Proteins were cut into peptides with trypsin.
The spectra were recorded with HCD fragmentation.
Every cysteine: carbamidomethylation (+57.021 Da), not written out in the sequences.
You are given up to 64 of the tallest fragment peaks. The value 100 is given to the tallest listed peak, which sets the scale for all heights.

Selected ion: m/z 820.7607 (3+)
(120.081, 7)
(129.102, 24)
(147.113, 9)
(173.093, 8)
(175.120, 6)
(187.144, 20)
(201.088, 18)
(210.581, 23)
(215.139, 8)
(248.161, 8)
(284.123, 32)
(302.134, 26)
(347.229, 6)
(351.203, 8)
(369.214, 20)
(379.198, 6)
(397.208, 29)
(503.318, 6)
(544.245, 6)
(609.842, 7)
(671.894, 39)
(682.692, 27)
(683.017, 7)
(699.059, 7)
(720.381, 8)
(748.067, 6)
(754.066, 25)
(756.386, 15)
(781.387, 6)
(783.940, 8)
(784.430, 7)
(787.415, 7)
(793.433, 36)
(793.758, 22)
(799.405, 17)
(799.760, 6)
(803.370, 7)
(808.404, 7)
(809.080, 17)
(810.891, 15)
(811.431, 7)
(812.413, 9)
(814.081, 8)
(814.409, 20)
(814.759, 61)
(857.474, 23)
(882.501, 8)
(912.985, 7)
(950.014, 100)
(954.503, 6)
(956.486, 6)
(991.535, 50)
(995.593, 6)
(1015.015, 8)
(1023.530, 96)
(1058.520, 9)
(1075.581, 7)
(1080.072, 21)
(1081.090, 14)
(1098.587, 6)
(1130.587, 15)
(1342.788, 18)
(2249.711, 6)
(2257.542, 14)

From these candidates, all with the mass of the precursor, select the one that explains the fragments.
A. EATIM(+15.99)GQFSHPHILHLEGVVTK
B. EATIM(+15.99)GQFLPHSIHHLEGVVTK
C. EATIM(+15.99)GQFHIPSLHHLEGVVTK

The answer is A, EATIM(+15.99)GQFSHPHILHLEGVVTK. Match counts for b and y ions: 16 for A, 13 for B and 13 for C.

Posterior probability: 99%
Marked peaks:
120.081: imm F
129.102: y1-H2O
147.113: y1
173.093: a2
201.088: b2
215.139: y4-NH3^2
248.161: y2
284.123: b3-H2O
302.134: b3
347.229: y3
397.208: b4-H2O
503.318: y5
544.245: b5-H2O
671.894: y12^2
720.381: y19^3
754.066: y20^3
783.940: y14^2
814.759: precursor-H2O^3
857.474: y15^2
882.501: y8
912.985: y16-NH3^2
950.014: y17^2
991.535: y18-CH4SO^2
995.593: y9
1015.015: y18-NH3^2
1023.530: y18^2
1080.072: y19^2
1130.587: y20^2
1342.788: y12